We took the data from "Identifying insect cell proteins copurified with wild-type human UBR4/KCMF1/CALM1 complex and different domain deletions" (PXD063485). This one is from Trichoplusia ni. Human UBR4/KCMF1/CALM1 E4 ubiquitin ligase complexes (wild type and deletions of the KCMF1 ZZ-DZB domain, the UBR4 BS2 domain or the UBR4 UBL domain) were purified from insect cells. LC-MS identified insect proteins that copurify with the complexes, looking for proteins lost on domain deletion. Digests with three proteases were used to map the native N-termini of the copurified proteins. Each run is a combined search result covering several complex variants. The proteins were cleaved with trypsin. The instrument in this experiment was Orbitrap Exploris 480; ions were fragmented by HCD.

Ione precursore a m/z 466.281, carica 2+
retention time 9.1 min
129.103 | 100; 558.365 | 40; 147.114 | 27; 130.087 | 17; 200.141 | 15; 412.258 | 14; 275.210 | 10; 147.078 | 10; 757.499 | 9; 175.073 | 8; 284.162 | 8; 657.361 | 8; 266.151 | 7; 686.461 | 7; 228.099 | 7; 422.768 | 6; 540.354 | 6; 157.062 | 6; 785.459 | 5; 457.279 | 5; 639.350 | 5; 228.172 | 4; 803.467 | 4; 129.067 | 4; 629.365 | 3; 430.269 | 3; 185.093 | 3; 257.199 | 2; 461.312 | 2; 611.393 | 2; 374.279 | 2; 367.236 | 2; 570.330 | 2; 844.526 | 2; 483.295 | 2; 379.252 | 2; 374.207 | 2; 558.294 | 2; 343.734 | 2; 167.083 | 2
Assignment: SSAKPSVKK
Match probability: 99%
Elemental formula: C40H74N12O13 | Calculated monoisotopic mass: 930.5498 Da | Intensity explained: 95% | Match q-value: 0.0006 | Protein: 60S ribosomal protein L23a (LOC113507000, A0A7E5WZK0) | Protein positions: 114-122 | Measured neutral mass: 930.547 Da
Explained peaks: 129.103 = y1-H2O | 130.087 = y1-NH3 | 147.078 = a2 | 147.114 = y1 | 157.062 = b2-H2O | 167.083 = internal-PS-H2O | 175.073 = b2 | 185.093 = internal-PS | 200.141 = internal-AK | 228.099 = b3-H2O | 228.172 = internal-VK | 257.199 = y2-H2O | 266.151 = internal-PSV-H2O | 275.210 = y2 | 284.162 = internal-PSV | 343.734 = y6 2+ | 374.207 = b4 | 374.279 = y3 | 379.252 = y7 2+ | 412.258 = internal-KPSV | 422.768 = y8 2+ | 457.279 = precursor-H2O 2+ | 461.312 = y4 | 540.354 = y5-H2O | 558.294 = b6 | 558.365 = y5 | 629.365 = a7 | 639.350 = b7-H2O | 657.361 = b7 | 686.461 = y6 | 757.499 = y7 | 785.459 = b8 | 844.526 = y8